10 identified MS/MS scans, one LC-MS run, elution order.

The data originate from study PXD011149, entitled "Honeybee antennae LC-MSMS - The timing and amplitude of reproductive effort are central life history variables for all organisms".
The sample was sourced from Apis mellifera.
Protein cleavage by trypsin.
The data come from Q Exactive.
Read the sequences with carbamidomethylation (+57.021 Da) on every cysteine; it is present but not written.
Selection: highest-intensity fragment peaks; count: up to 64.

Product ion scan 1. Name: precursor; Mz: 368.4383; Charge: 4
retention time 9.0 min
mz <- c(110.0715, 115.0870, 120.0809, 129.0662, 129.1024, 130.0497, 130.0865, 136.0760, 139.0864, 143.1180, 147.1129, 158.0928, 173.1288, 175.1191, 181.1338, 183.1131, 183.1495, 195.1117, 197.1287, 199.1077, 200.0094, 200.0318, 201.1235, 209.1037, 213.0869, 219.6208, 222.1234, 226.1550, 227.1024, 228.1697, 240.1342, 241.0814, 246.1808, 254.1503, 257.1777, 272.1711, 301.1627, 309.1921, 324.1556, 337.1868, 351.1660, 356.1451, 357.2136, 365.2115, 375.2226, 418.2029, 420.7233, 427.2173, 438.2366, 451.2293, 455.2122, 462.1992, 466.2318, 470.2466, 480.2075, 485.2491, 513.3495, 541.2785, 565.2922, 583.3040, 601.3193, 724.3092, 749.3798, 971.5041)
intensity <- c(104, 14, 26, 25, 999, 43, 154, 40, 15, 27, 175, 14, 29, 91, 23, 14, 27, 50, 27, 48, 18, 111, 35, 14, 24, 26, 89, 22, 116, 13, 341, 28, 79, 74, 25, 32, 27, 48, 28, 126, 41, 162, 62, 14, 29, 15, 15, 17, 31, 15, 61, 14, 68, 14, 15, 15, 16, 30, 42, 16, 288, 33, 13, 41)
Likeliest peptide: EKPEEEKPEEVK
Confidence: strong
Competing matches: none
Fragment assignments: 147.1129 is y1 | 246.1808 is y2 | 375.2226 is y3 | 601.3193 is y5 | 301.1627 is y5++ | 365.2115 is y6++ | 129.1024 is y1-H2O | 130.0865 is y1-NH3 | 228.1697 is y2-H2O | 357.2136 is y3-H2O | 583.3040 is y5-H2O | 420.7233 is y7-H2O++ | 485.2491 is y8-H2O++ | 240.1342 is b2-H2O | 337.1868 is b3-H2O | 466.2318 is b4-H2O | 724.3092 is b6-H2O | 356.1451 is internal PEE | 455.2122 is internal PEEV

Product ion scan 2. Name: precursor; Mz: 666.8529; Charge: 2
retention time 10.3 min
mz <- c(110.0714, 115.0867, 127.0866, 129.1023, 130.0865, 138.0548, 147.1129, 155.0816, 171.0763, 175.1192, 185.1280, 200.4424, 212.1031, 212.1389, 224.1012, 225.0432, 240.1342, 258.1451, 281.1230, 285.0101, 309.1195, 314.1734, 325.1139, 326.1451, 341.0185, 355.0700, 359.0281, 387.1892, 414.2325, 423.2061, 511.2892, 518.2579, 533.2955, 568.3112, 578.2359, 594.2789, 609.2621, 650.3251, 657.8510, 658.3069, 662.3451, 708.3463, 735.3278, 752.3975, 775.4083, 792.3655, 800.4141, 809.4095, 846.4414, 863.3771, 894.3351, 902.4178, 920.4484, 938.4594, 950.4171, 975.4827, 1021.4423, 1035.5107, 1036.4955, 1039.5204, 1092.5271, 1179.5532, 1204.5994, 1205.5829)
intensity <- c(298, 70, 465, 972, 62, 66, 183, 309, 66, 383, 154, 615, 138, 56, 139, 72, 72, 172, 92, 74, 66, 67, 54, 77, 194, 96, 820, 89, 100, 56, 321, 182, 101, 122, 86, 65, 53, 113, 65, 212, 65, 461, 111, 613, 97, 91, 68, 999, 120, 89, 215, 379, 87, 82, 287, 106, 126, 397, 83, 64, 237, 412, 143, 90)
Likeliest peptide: KTQEALEKEEK
Confidence: strong
Competing matches: none
Fragment assignments: 147.1129 is y1 | 533.2955 is y4 | 662.3451 is y5 | 775.4083 is y6 | 846.4414 is y7 | 975.4827 is y8 | 1204.5994 is y10 | 800.4141 is b7 | 129.1023 is y1-H2O | 130.0865 is y1-NH3 | 258.1451 is y2-H2O | 387.1892 is y3-H2O | 212.1389 is b2-H2O | 657.8510 is prec-H2O++

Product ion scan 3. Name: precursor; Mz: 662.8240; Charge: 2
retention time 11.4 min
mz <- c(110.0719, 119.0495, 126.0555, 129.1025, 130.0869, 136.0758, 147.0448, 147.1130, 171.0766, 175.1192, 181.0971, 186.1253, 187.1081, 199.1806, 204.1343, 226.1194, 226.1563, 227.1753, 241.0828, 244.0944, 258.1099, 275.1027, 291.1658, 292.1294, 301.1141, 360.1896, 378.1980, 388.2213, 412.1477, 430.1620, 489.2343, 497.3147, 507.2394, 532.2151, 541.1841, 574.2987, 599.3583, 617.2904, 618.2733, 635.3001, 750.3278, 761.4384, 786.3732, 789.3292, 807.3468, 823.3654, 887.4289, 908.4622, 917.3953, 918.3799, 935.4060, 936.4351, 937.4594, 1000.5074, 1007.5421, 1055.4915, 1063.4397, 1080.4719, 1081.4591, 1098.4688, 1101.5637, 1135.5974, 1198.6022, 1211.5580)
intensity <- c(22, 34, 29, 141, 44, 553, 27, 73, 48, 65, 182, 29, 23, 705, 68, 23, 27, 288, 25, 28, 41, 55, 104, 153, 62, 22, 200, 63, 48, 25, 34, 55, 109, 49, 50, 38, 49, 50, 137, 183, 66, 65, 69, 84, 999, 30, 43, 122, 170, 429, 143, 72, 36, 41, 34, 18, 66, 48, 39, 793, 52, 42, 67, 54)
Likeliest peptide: IIYQGDQESSGK
Confidence: very strong
Competing matches: none
Fragment assignments: 147.1130 is y1 | 204.1343 is y2 | 291.1658 is y3 | 378.1980 is y4 | 507.2394 is y5 | 635.3001 is y6 | 750.3278 is y7 | 807.3468 is y8 | 935.4060 is y9 | 1098.4688 is y10 | 1211.5580 is y11 | 227.1753 is b2 | 129.1025 is y1-H2O | 130.0869 is y1-NH3 | 186.1253 is y2-H2O | 187.1081 is y2-NH3 | 360.1896 is y4-H2O | 489.2343 is y5-H2O | 617.2904 is y6-H2O | 618.2733 is y6-NH3 | 789.3292 is y8-H2O | 917.3953 is y9-H2O | 918.3799 is y9-NH3 | 199.1806 is a2 | 244.0944 is internal DQ | 258.1099 is internal QE | 292.1294 is internal YQ | 301.1141 is internal QGD | 136.0758 is Imm-Y

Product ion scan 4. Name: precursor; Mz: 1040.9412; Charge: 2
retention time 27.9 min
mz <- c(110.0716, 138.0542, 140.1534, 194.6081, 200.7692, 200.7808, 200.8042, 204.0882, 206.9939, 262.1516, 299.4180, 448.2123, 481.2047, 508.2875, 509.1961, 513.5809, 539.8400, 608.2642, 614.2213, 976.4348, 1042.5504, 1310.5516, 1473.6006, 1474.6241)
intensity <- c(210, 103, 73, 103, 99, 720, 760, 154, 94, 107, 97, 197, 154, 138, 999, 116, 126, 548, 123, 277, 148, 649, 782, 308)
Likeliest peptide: (ac)-AEEHVYGYNPTSGADGESR
Confidence: strong
Competing matches: none
Fragment assignments: 262.1516 is y2 | 448.2123 is y4 | 976.4348 is y10 | 1310.5516 is y13 | 509.1961 is b4 | 608.2642 is b5 | 481.2047 is a4 | 110.0716 is Imm-H

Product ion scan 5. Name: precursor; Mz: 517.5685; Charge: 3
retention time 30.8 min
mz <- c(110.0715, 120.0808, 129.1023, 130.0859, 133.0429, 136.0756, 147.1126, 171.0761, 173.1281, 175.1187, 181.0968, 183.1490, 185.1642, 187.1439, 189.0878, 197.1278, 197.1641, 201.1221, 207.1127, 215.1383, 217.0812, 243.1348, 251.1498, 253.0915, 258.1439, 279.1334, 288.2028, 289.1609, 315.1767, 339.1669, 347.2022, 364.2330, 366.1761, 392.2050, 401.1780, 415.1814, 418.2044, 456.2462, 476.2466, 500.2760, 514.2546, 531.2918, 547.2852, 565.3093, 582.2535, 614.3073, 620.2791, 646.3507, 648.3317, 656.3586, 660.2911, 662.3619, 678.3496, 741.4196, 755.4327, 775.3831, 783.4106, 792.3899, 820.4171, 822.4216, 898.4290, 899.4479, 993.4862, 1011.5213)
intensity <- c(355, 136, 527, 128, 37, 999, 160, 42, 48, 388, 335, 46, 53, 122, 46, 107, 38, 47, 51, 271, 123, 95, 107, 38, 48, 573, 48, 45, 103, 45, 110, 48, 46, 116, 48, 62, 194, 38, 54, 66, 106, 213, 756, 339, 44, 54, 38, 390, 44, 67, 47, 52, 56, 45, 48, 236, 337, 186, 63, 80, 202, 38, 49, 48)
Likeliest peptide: YCSELDHVAEATR
Confidence: very strong
Competing matches: none
Fragment assignments: 175.1187 is y1 | 347.2022 is y3 | 476.2466 is y4 | 547.2852 is y5 | 646.3507 is y6 | 783.4106 is y7 | 392.2050 is y7++ | 898.4290 is y8 | 1011.5213 is y9 | 614.3073 is y11++ | 189.0878 is internal SE-CO | 215.1383 is internal EL-CO | 217.0812 is internal SE | 243.1348 is internal EL | 253.0915 is internal DH | 366.1761 is internal LDH | 110.0715 is Imm-H | 133.0429 is Imm-C(cam) | 136.0756 is Imm-Y

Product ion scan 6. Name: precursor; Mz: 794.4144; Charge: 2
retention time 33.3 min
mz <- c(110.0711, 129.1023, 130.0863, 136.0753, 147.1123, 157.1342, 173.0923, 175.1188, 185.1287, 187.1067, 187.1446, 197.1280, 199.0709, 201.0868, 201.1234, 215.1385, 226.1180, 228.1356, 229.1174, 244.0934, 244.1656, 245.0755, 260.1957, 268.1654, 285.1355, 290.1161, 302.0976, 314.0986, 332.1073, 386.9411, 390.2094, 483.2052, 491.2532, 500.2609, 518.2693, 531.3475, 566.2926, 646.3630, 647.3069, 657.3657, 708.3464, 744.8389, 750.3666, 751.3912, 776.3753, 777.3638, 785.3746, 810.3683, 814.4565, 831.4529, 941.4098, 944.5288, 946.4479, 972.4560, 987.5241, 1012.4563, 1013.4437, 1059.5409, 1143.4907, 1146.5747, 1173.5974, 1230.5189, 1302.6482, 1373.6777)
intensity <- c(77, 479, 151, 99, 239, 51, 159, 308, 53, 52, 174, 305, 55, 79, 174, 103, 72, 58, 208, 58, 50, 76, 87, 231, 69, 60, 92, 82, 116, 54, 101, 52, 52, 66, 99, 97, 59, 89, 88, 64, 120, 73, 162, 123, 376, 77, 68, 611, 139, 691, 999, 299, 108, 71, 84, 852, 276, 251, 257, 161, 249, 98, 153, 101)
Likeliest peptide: ITAENDLGQDSAIIK
Confidence: very strong
Competing matches: none
Fragment assignments: 147.1123 is y1 | 260.1957 is y2 | 531.3475 is y5 | 831.4529 is y8 | 944.5288 is y9 | 1173.5974 is y11 | 1302.6482 is y12 | 1373.6777 is y13 | 215.1385 is b2 | 129.1023 is y1-H2O | 130.0863 is y1-NH3 | 197.1280 is b2-H2O | 268.1654 is b3-H2O | 187.1446 is a2
Apparently also in the isolation window: LDESMAMYEQSQR, charge 2, m/z 794.34; its peaks: 175.1188 is y1 | 229.1174 is b2 | 390.2094 is y3 | 518.2693 is y4 | 647.3069 is y5 | 810.3683 is y6 | 941.4098 is y7 | 1143.4907 is y9 | 1230.5189 is y10

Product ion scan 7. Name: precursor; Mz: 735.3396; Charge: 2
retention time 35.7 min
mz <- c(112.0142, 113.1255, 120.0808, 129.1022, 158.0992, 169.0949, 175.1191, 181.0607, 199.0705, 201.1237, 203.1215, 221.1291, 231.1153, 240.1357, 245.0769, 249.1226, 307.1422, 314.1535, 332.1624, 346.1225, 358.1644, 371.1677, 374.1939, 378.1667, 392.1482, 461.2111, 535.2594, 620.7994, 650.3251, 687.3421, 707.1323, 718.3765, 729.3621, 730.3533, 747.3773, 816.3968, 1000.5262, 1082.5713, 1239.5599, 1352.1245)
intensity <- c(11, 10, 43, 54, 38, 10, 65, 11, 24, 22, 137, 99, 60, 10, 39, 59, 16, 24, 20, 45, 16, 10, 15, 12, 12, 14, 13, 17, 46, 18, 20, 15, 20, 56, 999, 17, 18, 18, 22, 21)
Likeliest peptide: MVTFEDPPTYNR
Confidence: strong
Competing matches: none
Fragment assignments: 175.1191 is y1 | 650.3251 is y5 | 747.3773 is y6 | 374.1939 is y6++ | 1239.5599 is y10 | 231.1153 is b2 | 332.1624 is b3 | 535.2594 is y4-H2O | 729.3621 is y6-H2O | 730.3533 is y6-NH3 | 314.1535 is b3-H2O | 203.1215 is a2 | 201.1237 is internal VT | 221.1291 is internal TF-CO | 245.0769 is internal ED | 249.1226 is internal TF | 378.1667 is internal TFE | 120.0808 is Imm-F

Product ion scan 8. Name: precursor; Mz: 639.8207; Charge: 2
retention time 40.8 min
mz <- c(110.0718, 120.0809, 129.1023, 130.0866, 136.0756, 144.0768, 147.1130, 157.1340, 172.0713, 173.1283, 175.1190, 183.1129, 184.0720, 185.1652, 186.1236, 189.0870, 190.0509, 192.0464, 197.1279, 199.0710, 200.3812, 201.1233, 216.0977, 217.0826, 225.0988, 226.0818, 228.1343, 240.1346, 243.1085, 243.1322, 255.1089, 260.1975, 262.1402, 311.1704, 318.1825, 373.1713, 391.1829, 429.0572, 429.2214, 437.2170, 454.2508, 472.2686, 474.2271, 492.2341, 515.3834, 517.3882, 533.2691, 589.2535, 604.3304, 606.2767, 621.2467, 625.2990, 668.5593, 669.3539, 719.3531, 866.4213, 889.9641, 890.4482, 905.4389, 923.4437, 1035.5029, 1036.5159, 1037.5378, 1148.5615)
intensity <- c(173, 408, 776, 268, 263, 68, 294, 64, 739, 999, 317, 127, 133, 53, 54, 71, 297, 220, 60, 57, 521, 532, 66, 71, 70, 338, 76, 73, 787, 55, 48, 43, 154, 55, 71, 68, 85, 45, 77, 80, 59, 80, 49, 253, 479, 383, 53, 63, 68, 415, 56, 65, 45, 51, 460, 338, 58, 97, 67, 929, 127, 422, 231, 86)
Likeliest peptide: NGALGFLNTEDK
Confidence: very strong
Competing matches: none
Fragment assignments: 147.1130 is y1 | 262.1402 is y2 | 391.1829 is y3 | 492.2341 is y4 | 606.2767 is y5 | 719.3531 is y6 | 866.4213 is y7 | 923.4437 is y8 | 1036.5159 is y9 | 172.0713 is b2 | 243.1085 is b3 | 129.1023 is y1-H2O | 130.0866 is y1-NH3 | 373.1713 is y3-H2O | 474.2271 is y4-H2O | 589.2535 is y5-NH3 | 905.4389 is y8-H2O | 225.0988 is b3-H2O | 226.0818 is b3-NH3 | 144.0768 is a2 | 216.0977 is internal NT | 228.1343 is internal LN | 318.1825 is internal LGF | 120.0809 is Imm-F

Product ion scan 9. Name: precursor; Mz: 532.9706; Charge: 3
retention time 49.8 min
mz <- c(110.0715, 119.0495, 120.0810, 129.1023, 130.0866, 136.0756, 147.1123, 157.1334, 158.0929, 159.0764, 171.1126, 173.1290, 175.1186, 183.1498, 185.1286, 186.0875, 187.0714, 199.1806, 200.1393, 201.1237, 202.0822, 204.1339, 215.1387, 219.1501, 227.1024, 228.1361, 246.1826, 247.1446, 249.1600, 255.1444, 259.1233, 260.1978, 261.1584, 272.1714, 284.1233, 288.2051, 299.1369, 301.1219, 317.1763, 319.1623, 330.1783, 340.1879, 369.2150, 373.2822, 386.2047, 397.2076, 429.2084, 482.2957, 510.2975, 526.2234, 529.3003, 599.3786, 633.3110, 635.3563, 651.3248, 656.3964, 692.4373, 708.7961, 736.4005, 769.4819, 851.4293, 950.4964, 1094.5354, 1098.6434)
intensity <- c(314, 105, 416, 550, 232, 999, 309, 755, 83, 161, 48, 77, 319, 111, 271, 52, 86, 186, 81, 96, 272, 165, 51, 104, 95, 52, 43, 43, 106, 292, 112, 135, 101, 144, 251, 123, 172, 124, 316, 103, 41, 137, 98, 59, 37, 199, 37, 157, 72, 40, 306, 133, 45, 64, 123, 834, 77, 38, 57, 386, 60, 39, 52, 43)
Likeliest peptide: AISNINNTIGPELIK
Confidence: very strong
Competing matches: none
Fragment assignments: 147.1123 is y1 | 260.1978 is y2 | 373.2822 is y3 | 599.3786 is y5 | 656.3964 is y6 | 769.4819 is y7 | 185.1286 is b2 | 386.2047 is b4 | 129.1023 is y1-H2O | 130.0866 is y1-NH3 | 157.1334 is a2 | 284.1233 is internal GPE | 340.1879 is internal PEL | 369.2150 is internal TIGP | 397.2076 is internal IGPE | 429.2084 is internal SNIN

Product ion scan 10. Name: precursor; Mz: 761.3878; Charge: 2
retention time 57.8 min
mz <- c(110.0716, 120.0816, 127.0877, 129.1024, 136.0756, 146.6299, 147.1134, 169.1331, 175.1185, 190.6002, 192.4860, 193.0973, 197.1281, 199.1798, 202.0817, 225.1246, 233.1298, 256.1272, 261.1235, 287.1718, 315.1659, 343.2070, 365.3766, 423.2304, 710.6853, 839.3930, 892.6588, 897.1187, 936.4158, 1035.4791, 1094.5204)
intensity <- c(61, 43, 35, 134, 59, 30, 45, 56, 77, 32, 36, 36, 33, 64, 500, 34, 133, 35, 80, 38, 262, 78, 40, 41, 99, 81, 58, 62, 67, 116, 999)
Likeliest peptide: SNILPSAAYFDAPR
Confidence: strong
Competing matches: none
Fragment assignments: 175.1185 is y1 | 343.2070 is y3 | 839.3930 is y7 | 1094.5204 is y10 | 202.0817 is b2 | 315.1659 is b3 | 287.1718 is a3 | 256.1272 is internal PSA | 120.0816 is Imm-F | 136.0756 is Imm-Y